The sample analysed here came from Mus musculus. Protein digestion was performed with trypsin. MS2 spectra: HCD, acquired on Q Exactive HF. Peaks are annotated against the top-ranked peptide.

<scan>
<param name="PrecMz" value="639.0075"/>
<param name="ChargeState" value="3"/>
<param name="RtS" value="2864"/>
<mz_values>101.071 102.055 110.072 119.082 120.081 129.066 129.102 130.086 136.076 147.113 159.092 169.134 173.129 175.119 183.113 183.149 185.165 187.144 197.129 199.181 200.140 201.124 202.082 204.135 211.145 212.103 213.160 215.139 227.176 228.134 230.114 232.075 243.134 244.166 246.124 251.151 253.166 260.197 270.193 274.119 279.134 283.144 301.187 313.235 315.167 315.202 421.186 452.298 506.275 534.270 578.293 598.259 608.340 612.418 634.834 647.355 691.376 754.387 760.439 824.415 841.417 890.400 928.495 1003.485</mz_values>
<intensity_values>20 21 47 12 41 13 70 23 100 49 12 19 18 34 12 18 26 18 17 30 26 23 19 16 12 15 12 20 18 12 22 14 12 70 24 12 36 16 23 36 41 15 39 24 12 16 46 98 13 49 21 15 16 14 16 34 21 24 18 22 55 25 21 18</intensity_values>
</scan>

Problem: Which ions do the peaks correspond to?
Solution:
mz,ion
110.07,H immonium
129.10,y_1-18
130.09,y_1-17
147.11,y_1
244.17,y_2
253.17,b_2-17
270.19,b_2
315.17,int. LSN
315.20,y_3
421.19,b_3
506.28,a_4
534.27,b_4
578.29,y_11(2+)
634.83,y_12(2+)
647.36,b_5
691.38,y_13(2+)
754.39,y_7
760.44,b_6
841.42,y_8

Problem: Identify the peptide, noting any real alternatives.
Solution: {"IRC[Trioxidation]ILLSNLSNTSHAPK": 0.90}

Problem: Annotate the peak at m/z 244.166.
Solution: m/z 244.166 is y_2: the last 2 residues (PK), charge 1+.